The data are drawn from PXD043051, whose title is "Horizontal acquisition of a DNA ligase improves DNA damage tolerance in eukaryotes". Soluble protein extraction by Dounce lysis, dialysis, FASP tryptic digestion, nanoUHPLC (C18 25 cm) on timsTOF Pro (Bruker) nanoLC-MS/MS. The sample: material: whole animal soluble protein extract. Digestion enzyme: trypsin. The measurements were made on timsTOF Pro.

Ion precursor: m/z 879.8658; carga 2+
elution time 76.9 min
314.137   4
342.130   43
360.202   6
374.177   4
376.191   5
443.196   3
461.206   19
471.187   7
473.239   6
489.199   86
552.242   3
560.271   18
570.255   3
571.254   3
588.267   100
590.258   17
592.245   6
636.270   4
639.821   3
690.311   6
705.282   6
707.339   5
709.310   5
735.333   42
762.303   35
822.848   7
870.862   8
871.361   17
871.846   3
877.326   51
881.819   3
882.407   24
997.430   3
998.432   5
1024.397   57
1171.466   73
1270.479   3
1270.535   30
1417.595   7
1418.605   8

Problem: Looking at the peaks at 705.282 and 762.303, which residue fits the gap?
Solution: Observed difference: 57.021. Matching residue: glycine (G). Residue mass: 57.021.

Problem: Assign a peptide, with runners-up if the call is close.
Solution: DPEFVFFDGDDDQGR (99%)

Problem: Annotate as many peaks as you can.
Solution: [(314.137, "a3"), (342.130, "b3"), (360.202, "y3"), (461.206, "a4"), (471.187, "b4-H2O"), (473.239, "int(PEFV)"), (489.199, "b4"), (560.271, "a5"), (570.255, "b5-H2O"), (588.267, "b5"), (590.258, "y5"), (705.282, "y6"), (707.339, "a6"), (709.310, "y12²⁺"), (735.333, "b6"), (762.303, "y7"), (870.862, "prec-H2O²⁺"), (871.361, "prec-NH3²⁺"), (877.326, "y8"), (882.407, "b7"), (997.430, "b8"), (1024.397, "y9"), (1171.466, "y10"), (1270.535, "y11"), (1417.595, "y12"), (1418.605, "y12 M+1")]

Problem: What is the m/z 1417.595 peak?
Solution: The peak at m/z 1417.595 is assigned to y12, which represents the last 12 residues (FVFFDGDDDQGR), charge 1+.

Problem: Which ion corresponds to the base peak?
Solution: m/z 588.267 is labelled b5, which refers to the first 5 residues (DPEFV), charge 1+.

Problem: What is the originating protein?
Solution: BOS complex subunit NCLN (EDS130_LOCUS7806, A0A814F742, Adineta ricciae), residues 509 to 523; the same sequence is also encoded elsewhere (other genes: 5).